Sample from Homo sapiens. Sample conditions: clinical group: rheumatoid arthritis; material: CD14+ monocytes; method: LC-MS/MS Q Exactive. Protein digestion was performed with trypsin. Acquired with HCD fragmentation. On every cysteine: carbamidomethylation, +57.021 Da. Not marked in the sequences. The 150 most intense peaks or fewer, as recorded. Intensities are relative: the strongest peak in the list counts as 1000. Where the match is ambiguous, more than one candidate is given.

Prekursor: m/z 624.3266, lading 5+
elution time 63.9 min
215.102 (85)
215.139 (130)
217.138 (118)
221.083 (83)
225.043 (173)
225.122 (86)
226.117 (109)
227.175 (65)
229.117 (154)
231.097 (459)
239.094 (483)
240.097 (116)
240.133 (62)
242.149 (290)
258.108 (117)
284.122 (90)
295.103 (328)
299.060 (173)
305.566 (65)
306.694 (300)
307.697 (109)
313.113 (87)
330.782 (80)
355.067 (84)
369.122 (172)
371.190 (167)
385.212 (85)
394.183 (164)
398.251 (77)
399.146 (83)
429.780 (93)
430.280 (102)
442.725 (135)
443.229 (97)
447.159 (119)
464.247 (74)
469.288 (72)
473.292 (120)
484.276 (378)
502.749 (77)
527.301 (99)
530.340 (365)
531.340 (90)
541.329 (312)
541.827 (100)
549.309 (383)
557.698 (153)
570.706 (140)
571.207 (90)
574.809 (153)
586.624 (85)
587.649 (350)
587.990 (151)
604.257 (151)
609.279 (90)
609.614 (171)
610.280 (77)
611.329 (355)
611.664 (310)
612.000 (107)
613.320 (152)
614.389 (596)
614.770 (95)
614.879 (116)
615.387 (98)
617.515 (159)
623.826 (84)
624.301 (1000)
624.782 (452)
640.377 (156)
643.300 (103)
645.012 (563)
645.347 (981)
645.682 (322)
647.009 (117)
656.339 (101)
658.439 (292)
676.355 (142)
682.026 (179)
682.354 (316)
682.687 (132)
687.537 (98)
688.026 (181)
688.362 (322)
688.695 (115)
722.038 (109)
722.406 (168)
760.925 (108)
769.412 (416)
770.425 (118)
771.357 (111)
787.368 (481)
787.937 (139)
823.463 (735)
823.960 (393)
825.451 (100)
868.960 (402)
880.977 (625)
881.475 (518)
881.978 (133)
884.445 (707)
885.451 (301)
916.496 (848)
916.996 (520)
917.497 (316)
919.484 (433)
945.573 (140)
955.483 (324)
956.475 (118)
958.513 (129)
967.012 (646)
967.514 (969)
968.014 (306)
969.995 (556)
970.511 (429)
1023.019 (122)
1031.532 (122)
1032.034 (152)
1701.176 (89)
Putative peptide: LQRELEDATETADAMNREVSSLKNKLR
P(correct): 99%
Competing matches: none
Modifications: none | Monoisotopic mass: 3116.5884 Da | Error: +2.6 ppm | Share of listed intensity explained: 52% | Protein match: Myosin-9 (MYH9, P35579) | Organism: Homo sapiens
Peak identities:
645.347,y17+++ isotope
967.514,y17++ isotope
916.496,y16++
823.463,y14++
884.445,b7
967.012,y17++
880.977,y15++
645.012,y17+++
916.996,y16++ isotope
881.475,y15++ isotope
769.412,b6
823.960,y14++ isotope
549.309,y14+++
530.340,y4
611.329,y16+++
587.649,y15+++
955.483,b8
645.682,y17+++ 2nd isotope
688.362,y18+++ isotope
917.497,y16++ 2nd isotope
611.664,y16+++ isotope
968.014,y17++ 2nd isotope
885.451,b7 isotope
658.439,y5
242.149,b2
688.026,y18+++
640.377,b5
1032.034,y18++ isotope
945.573,y8
787.937,y13++
442.725,b7++
881.978,y15++ 2nd isotope
958.513,y17-NH3++
1031.532,y18++
1023.019,y18-NH3++
473.292,y8++
258.108,internal ADA
688.695,y18+++ 2nd isotope
612.000,y16+++ 2nd isotope
430.280,y7++ isotope
527.301,b4
443.229,b7++ isotope
429.780,y7++
531.340,y4 isotope
225.122,b2-NH3
385.212,b6++
398.251,b3